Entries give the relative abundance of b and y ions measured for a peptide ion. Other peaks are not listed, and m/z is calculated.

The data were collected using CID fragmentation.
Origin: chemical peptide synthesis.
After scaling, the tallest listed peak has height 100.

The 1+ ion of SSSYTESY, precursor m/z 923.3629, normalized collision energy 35
MZ 269.113 INT 5 = y2,
MZ 398.156 INT 3 = y3,
MZ 425.167 INT 5 = b4,
MZ 499.203 INT 37 = y4,
MZ 526.214 INT 28 = b5,
MZ 655.257 INT 95 = b6,
MZ 662.267 INT 28 = y5,
MZ 742.289 INT 100 = b7,
MZ 749.299 INT 30 = y6

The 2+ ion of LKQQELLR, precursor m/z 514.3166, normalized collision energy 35
MZ 175.119 INT 4 = y1,
MZ 242.186 INT 17 = b2,
MZ 288.203 INT 4 = y2,
MZ 370.245 INT 11 = b3,
MZ 393.727 INT 2 = y6²⁺,
MZ 401.287 INT 8 = y3,
MZ 457.775 INT 35 = y7²⁺,
MZ 498.303 INT 1 = b4,
MZ 530.330 INT 9 = y4,
MZ 627.346 INT 3 = b5,
MZ 658.388 INT 28 = y5,
MZ 740.430 INT 2 = b6,
MZ 786.447 INT 100 = y6,
MZ 853.514 INT 6 = b7

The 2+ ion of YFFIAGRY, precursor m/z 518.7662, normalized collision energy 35
MZ 182.081 INT 9 = y1,
MZ 233.624 INT 2 = y4²⁺,
MZ 311.139 INT 44 = b2,
MZ 338.182 INT 13 = y2,
MZ 363.700 INT 4 = y6²⁺,
MZ 395.204 INT 35 = y3,
MZ 428.229 INT 12 = b7²⁺,
MZ 437.235 INT 2 = y7²⁺,
MZ 458.207 INT 30 = b3,
MZ 466.241 INT 48 = y4,
MZ 571.292 INT 16 = b4,
MZ 579.325 INT 34 = y5,
MZ 642.329 INT 18 = b5,
MZ 726.393 INT 100 = y6,
MZ 855.451 INT 15 = b7,
MZ 873.462 INT 2 = y7

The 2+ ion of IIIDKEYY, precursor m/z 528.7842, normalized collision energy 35
MZ 182.081 INT 11 = y1,
MZ 227.175 INT 30 = b2,
MZ 340.259 INT 3 = b3,
MZ 345.145 INT 4 = y2,
MZ 356.716 INT 2 = b6²⁺,
MZ 415.700 INT 5 = y6²⁺,
MZ 438.247 INT 16 = b7²⁺,
MZ 455.286 INT 2 = b4,
MZ 472.242 INT 2 = y7²⁺,
MZ 602.282 INT 2 = y4,
MZ 712.424 INT 3 = b6,
MZ 717.309 INT 12 = y5,
MZ 830.393 INT 100 = y6,
MZ 875.487 INT 20 = b7,
MZ 943.477 INT 3 = y7

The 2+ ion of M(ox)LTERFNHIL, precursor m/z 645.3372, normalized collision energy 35
MZ 245.186 INT 2 = y2,
MZ 261.127 INT 2 = b2,
MZ 382.245 INT 3 = y3,
MZ 397.697 INT 2 = b6²⁺,
MZ 400.232 INT 2 = y6²⁺,
MZ 491.217 INT 7 = b4,
MZ 496.288 INT 17 = y4,
MZ 515.277 INT 3 = y8²⁺,
MZ 523.248 INT 100 = b8²⁺,
MZ 571.819 INT 7 = y9²⁺,
MZ 579.790 INT 90 = b9²⁺,
MZ 794.387 INT 1 = b6,
MZ 799.457 INT 2 = y6,
MZ 908.429 INT 7 = b7,
MZ 1029.548 INT 4 = y8,
MZ 1045.488 INT 9 = b8

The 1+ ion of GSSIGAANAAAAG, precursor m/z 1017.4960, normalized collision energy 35
MZ 474.231 INT 4 = y6,
MZ 544.273 INT 2 = b7,
MZ 545.268 INT 2 = y7,
MZ 616.305 INT 2 = y8,
MZ 658.315 INT 4 = b8,
MZ 673.326 INT 11 = y9,
MZ 729.353 INT 14 = b9,
MZ 786.410 INT 5 = y10,
MZ 800.390 INT 25 = b10,
MZ 871.427 INT 54 = b11,
MZ 873.442 INT 5 = y11,
MZ 942.464 INT 100 = b12

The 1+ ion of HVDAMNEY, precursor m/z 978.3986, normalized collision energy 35
MZ 352.162 INT 8 = b3,
MZ 423.199 INT 19 = b4,
MZ 425.167 INT 4 = y3,
MZ 554.239 INT 40 = b5,
MZ 556.207 INT 3 = y4,
MZ 668.282 INT 31 = b6,
MZ 742.271 INT 5 = y6,
MZ 797.325 INT 100 = b7,
MZ 841.340 INT 4 = y7

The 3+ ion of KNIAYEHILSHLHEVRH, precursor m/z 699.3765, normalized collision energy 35
MZ 243.145 INT 4 = b2,
MZ 270.648 INT 1 = y4²⁺,
MZ 312.178 INT 4 = y2,
MZ 339.178 INT 9 = y5²⁺,
MZ 356.229 INT 6 = b3,
MZ 395.720 INT 2 = y6²⁺,
MZ 411.246 INT 17 = y3,
MZ 427.266 INT 7 = b4,
MZ 428.719 INT 4 = b7²⁺,
MZ 485.261 INT 5 = b8²⁺,
MZ 507.765 INT 10 = y8²⁺,
MZ 540.289 INT 18 = y4,
MZ 541.803 INT 2 = b9²⁺,
MZ 564.307 INT 11 = y9²⁺,
MZ 585.319 INT 4 = b10²⁺,
MZ 590.330 INT 10 = b5,
MZ 620.849 INT 15 = y10²⁺,
MZ 653.849 INT 57 = b11²⁺,
MZ 677.348 INT 37 = y5,
MZ 689.379 INT 33 = y11²⁺,
MZ 710.391 INT 6 = b12²⁺,
MZ 719.372 INT 4 = b6,
MZ 753.900 INT 13 = y12²⁺,
MZ 778.920 INT 15 = b13²⁺,
MZ 790.432 INT 16 = y6,
MZ 835.432 INT 35 = y13²⁺,
MZ 843.442 INT 35 = b14²⁺,
MZ 856.431 INT 5 = b7,
MZ 870.950 INT 71 = y14²⁺,
MZ 892.976 INT 6 = b15²⁺,
MZ 927.491 INT 59 = y7,
MZ 969.515 INT 7 = b8,
MZ 971.026 INT 22 = b16²⁺,
MZ 984.514 INT 100 = y16²⁺,
MZ 1014.523 INT 12 = y8,
MZ 1082.599 INT 5 = b9,
MZ 1127.607 INT 6 = y9,
MZ 1169.631 INT 4 = b10,
MZ 1240.691 INT 2 = y10,
MZ 1419.774 INT 1 = b12

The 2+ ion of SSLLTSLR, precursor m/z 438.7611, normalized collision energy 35
MZ 175.071 INT 16 = b2,
MZ 288.203 INT 39 = y2,
MZ 351.729 INT 21 = y6²⁺,
MZ 375.235 INT 26 = y3,
MZ 395.245 INT 9 = y7²⁺,
MZ 401.239 INT 50 = b4,
MZ 476.283 INT 100 = y4,
MZ 502.287 INT 13 = b5,
MZ 589.319 INT 68 = b6,
MZ 702.403 INT 34 = b7

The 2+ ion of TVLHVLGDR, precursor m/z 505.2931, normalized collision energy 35
MZ 175.119 INT 6 = y1,
MZ 201.123 INT 20 = b2,
MZ 226.137 INT 2 = b4²⁺,
MZ 275.671 INT 2 = b5²⁺,
MZ 290.146 INT 3 = y2,
MZ 314.207 INT 6 = b3,
MZ 332.213 INT 1 = b6²⁺,
MZ 347.167 INT 25 = y3,
MZ 348.693 INT 74 = y6²⁺,
MZ 360.724 INT 5 = b7²⁺,
MZ 405.235 INT 100 = y7²⁺,
MZ 418.237 INT 1 = b8²⁺,
MZ 451.266 INT 30 = b4,
MZ 454.769 INT 14 = y8²⁺,
MZ 460.251 INT 62 = y4,
MZ 550.335 INT 32 = b5,
MZ 559.320 INT 56 = y5,
MZ 663.419 INT 16 = b6,
MZ 696.379 INT 48 = y6,
MZ 720.440 INT 3 = b7,
MZ 809.463 INT 47 = y7,
MZ 835.467 INT 15 = b8

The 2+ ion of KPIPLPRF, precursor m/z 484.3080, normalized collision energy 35
MZ 166.086 INT 2 = y1,
MZ 226.155 INT 9 = b2,
MZ 315.192 INT 8 = y5²⁺,
MZ 322.187 INT 9 = y2,
MZ 339.239 INT 20 = b3,
MZ 371.734 INT 4 = y6²⁺,
MZ 401.769 INT 4 = b7²⁺,
MZ 419.240 INT 4 = y3,
MZ 420.261 INT 7 = y7²⁺,
MZ 532.324 INT 1 = y4,
MZ 549.376 INT 1 = b5,
MZ 629.377 INT 100 = y5,
MZ 742.461 INT 18 = y6,
MZ 839.514 INT 29 = y7